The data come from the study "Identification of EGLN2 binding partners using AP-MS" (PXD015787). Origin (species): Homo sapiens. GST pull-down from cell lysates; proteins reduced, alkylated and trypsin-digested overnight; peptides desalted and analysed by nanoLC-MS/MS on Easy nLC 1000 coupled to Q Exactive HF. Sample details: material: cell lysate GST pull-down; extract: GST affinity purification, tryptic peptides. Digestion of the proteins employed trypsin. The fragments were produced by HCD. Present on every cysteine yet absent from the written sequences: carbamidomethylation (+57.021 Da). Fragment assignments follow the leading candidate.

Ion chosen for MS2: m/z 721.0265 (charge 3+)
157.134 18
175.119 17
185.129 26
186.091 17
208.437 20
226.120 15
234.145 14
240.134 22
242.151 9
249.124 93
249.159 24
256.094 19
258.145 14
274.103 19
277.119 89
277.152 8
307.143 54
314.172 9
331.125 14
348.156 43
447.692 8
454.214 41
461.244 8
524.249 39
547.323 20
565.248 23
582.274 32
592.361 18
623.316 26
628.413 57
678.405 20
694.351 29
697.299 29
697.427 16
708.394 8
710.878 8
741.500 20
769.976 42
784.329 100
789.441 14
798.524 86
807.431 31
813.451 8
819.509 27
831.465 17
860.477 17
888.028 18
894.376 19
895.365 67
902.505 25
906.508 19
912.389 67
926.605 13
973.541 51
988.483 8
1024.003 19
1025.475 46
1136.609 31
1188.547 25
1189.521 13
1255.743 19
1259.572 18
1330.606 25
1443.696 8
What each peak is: internal-AL-CO = 157.134; internal-AL = 185.129; internal-EK-H2O = 240.134; internal-LQ = 242.151; a2+ = 249.124; internal-EK = 258.145; b2+ = 277.119; y2+ = 307.143; internal-EAL = 314.172; internal-QSD = 331.125; b3+ = 348.156; y7-H2O++ = 447.692; y3+ = 454.214; b4+ = 461.244; y4-NH3+ = 565.248; y4+ = 582.274; y5+ = 697.299; y6+ = 784.329; b7-H2O+ = 813.451; b7+ = 831.465; y7-H2O+ = 894.376; y7-NH3+ = 895.365; b8+ = 902.505; y7+ = 912.389; b9+ = 973.541; y8+ = 1025.475; b10+ = 1136.609; y9+ = 1188.547; y10+ = 1259.572; y11+ = 1330.606; y12+ = 1443.696
Possible peptides:
  FEALEKIAAYLQSDQFCK | confident
Mods: only the fixed ones | Formula: C98H149N23O30S | Monoisotopic mass: 2160.0561 Da | Cleavages seen: 14 of 17 | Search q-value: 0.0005 | From protein: Glutathione S-transferase Mu 3 (GSTM3, P21266) | Species: Homo sapiens | Order not shown by the fragments: F1-E2, E5-K6, C17-K18